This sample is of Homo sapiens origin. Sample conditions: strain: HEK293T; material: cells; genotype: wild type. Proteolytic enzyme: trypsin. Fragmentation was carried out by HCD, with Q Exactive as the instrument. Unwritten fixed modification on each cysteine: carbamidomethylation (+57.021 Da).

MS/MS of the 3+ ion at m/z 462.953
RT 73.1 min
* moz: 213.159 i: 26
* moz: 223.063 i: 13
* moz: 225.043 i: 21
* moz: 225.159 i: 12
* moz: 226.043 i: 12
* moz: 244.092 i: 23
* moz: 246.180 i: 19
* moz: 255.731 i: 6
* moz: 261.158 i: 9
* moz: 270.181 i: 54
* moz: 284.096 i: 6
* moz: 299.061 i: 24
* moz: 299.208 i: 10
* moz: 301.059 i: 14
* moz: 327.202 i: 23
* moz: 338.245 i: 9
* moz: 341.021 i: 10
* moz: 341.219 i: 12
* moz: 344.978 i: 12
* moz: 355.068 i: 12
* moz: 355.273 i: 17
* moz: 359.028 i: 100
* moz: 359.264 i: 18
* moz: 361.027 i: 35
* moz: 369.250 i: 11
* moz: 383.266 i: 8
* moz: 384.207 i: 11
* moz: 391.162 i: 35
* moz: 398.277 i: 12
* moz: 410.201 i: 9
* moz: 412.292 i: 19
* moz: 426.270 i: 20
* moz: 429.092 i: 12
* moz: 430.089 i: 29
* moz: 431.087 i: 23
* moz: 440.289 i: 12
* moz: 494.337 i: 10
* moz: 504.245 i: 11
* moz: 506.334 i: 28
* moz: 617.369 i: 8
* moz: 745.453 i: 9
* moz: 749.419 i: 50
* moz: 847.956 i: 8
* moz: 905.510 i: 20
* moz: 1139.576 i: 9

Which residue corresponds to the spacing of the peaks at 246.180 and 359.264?
gap=113.084; residue=leucine or isoleucine (L/I); residue mass=113.084

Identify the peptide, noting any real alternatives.
IVGLVGVDQFLVK
Match confidence: 0.99

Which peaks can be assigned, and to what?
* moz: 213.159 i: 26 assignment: b2
* moz: 223.063 i: 13 assignment: ?
* moz: 225.043 i: 21 assignment: ?
* moz: 225.159 i: 12 assignment: ?
* moz: 226.043 i: 12 assignment: ?
* moz: 244.092 i: 23 assignment: ?
* moz: 246.180 i: 19 assignment: y2
* moz: 255.731 i: 6 assignment: ?
* moz: 261.158 i: 9 assignment: ?
* moz: 270.181 i: 54 assignment: b3
* moz: 284.096 i: 6 assignment: ?
* moz: 299.061 i: 24 assignment: ?
* moz: 299.208 i: 10 assignment: ?
* moz: 301.059 i: 14 assignment: ?
* moz: 327.202 i: 23 assignment: internal GLVG
* moz: 338.245 i: 9 assignment: ?
* moz: 341.021 i: 10 assignment: ?
* moz: 341.219 i: 12 assignment: ?
* moz: 344.978 i: 12 assignment: ?
* moz: 355.068 i: 12 assignment: ?
* moz: 355.273 i: 17 assignment: a4
* moz: 359.028 i: 100 assignment: ?
* moz: 359.264 i: 18 assignment: y3
* moz: 361.027 i: 35 assignment: ?
* moz: 369.250 i: 11 assignment: internal VGLV
* moz: 383.266 i: 8 assignment: b4
* moz: 384.207 i: 11 assignment: ?
* moz: 391.162 i: 35 assignment: internal DQF
* moz: 398.277 i: 12 assignment: ?
* moz: 410.201 i: 9 assignment: ?
* moz: 412.292 i: 19 assignment: ?
* moz: 426.270 i: 20 assignment: ?
* moz: 429.092 i: 12 assignment: ?
* moz: 430.089 i: 29 assignment: ?
* moz: 431.087 i: 23 assignment: ?
* moz: 440.289 i: 12 assignment: ?
* moz: 494.337 i: 10 assignment: ?
* moz: 504.245 i: 11 assignment: internal DQFL
* moz: 506.334 i: 28 assignment: y4
* moz: 617.369 i: 8 assignment: y5-NH3
* moz: 745.453 i: 9 assignment: ?
* moz: 749.419 i: 50 assignment: y6
* moz: 847.956 i: 8 assignment: ?
* moz: 905.510 i: 20 assignment: y8
* moz: 1139.576 i: 9 assignment: ?

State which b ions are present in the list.
b2, b3 and b4.

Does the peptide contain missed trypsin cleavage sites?
It has none.

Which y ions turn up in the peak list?
y2, y3, y4, y6 and y8.

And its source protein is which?
Elongation factor 2 (EEF2, P13639), residues 469 to 481.